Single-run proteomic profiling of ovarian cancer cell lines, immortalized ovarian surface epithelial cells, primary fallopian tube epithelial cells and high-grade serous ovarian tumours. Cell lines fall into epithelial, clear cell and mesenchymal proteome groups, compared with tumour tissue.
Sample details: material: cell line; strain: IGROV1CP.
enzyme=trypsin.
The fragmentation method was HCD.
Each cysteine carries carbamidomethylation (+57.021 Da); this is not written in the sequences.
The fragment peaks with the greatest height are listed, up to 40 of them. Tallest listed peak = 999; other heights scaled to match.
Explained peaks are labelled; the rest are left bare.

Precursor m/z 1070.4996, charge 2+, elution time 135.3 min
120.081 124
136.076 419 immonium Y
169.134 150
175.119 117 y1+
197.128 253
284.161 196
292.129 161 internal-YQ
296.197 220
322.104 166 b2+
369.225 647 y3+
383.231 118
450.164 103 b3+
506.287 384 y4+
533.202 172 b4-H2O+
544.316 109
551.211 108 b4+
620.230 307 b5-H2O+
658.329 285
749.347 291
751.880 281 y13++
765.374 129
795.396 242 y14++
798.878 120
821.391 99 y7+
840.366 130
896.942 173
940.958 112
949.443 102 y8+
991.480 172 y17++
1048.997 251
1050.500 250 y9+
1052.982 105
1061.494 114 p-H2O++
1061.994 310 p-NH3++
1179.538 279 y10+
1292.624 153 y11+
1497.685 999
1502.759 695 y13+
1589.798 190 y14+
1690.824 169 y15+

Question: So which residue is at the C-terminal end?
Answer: That is arginine (R).

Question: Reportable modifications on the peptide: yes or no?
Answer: Yes. Modification entry: carbamylation on the N-terminus.

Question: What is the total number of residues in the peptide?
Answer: 18 residues in total.

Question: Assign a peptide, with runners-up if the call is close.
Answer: [+43.0058]-DYQTSPLLETQAEDHPPR (confidence 99%)